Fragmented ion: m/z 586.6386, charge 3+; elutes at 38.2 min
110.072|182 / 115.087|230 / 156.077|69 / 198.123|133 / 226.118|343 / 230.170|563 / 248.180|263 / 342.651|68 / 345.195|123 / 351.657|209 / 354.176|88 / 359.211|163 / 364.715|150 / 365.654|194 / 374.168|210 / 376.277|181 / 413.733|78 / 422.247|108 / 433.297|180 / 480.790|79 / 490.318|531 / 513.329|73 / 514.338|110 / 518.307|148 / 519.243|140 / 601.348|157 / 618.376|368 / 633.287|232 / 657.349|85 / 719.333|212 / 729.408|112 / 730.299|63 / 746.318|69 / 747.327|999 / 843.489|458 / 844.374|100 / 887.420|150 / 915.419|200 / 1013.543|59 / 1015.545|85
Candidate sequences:
1. [TMT6plex]-EC[Carbamidomethyl]NNPAPQQGGK[TMT6plex] [confident]
PTMs: a TMT 6/10/11-plex tag on the N-terminus, carbamidomethylation on C2 and a TMT 6/10/11-plex tag on K12
Formula: C67[13C]8H122N20[15N]2O24S
Theoretical neutral mass: 1756.8932 Da
Error: +0.4 ppm
Matched intensity: 70%
Cleavages seen: 10 of 11
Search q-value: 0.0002
From protein: Complement component C6 (C6, Q29RU4)
Protein positions: 588-599
Neutral mass: 1756.894 Da
Residues whose order the peaks leave open: P7-Q8
Fragment matches: 376.277 (y1), 433.297 (y2), 490.318 (y3), 618.376 (y4), 843.489 (y6), 422.247 (y6++), 359.211 (b1), 519.243 (b2), 633.287 (b3), 747.327 (b4), 844.374 (b5), 915.419 (b6), 601.348 (y4-NH3), 729.408 (y5-NH3), 413.733 (y6-NH3++), 730.299 (b4-NH3), 719.333 (a4), 887.420 (a6), 198.123 (int PQ-CO), 226.118 (int PQ), 354.176 (int PQQ), 230.170 (tag ion)

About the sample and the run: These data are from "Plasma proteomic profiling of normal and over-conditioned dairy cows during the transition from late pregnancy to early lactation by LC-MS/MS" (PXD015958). The sample analysed here came from Bos taurus. Recorded for this sample: strain: Holstein; material: blood plasma. Enzyme used for proteolysis: trypsin. The peptides were measured on Q Exactive Plus.